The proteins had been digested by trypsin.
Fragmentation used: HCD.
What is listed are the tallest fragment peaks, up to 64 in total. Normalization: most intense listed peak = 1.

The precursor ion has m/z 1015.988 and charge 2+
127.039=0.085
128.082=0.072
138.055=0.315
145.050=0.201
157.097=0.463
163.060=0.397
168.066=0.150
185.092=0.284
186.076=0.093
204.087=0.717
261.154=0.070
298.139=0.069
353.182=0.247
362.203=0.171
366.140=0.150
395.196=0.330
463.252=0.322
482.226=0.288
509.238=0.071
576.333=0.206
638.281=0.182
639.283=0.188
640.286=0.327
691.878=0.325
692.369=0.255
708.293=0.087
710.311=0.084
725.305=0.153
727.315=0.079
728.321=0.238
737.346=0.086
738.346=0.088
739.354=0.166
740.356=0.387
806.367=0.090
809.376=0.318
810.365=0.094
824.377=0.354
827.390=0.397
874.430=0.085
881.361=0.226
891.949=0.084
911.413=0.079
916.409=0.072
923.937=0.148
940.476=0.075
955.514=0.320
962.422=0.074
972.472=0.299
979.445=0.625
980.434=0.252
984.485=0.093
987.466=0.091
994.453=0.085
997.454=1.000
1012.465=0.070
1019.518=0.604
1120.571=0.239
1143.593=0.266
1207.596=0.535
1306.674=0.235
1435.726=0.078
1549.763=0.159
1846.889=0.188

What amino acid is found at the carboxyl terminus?
K (lysine).

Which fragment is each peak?
261.154  y2
362.203  y3
463.252  y4
576.333  y5
1019.518  y9
1120.571  y10
1207.596  y11
1306.674  y12
1435.726  y13
1549.763  y14
1846.889  y17
923.937  y17++
972.472  y18++
185.092  b2
353.182  b4
482.226  b5
725.305  b7
824.377  b8
911.413  b9
1012.465  b10
1143.593  y11-CH4SO
891.949  y17-CH4SO++
940.476  y18-CH4SO++
708.293  b7-NH3
806.367  b8-H2O
994.453  b10-H2O
157.097  a2
298.139  int(PAE)
395.196  int(PPAE)
509.238  int(PPAEN)
638.281  int(PPAENE)

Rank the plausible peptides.
  SPPAENEVSTPM(ox)QALTTNK (prob. 99%)

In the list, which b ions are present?
b2, b4, b5, b7, b8, b9 and b10.

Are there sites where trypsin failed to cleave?
No missed sites.

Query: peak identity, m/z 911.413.
m/z 911.413 is assigned as b9, that is, the first 9 residues (SPPAENEVS), charge 1+.